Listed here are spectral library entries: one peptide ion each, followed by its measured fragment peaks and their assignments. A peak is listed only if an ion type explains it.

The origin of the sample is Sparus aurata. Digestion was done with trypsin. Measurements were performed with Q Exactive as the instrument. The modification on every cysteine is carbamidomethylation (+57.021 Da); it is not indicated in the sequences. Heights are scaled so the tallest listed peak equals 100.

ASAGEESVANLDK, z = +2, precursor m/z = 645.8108
129.07  46 [internal-AG]; 129.10  29 [y1-H2O];
131.08  37 [a2]; 141.07  29 [b2-H2O];
147.11  42 [y1]; 159.08  49 [b2];
187.07  48 [internal-GE]; 212.10  36 [b3-H2O];
262.14  26 [y2]; 489.27  36 [y4];
560.30  92 [y5]; 659.37  51 [y6];
746.40  56 [y7]; 875.44  100 [y8];
1004.48  32 [y9]
Chance of being right: 99%

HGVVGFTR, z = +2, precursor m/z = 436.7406
72.08  18 [V immonium]; 74.06  2 [T immonium];
110.07  100 [H immonium]; 120.08  8 [F immonium];
158.09  3 [y1-NH3]; 167.09  3 [a2];
175.12  10 [y1]; 195.09  19 [b2];
259.14  4 [y2-NH3]; 276.15  7 [b3-H2O];
294.16  7 [b3]; 427.73  3 [precursor-H2O²⁺];
480.26  4 [y4]; 579.32  8 [y5];
678.39  4 [y6]; 735.41  16 [y7]
Chance of being right: 99%

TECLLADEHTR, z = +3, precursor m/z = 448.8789
102.06  43 [E immonium]; 110.07  61 [H immonium];
133.04  44 [C(cam) immonium]; 175.12  50 [y1];
203.10  100 [a2]; 231.10  43 [b2];
387.21  17 [internal-CLL]; 542.27  34 [y4];
657.29  43 [y5]; 728.33  72 [y6];
841.41  62 [y7]
Chance of being right: 99%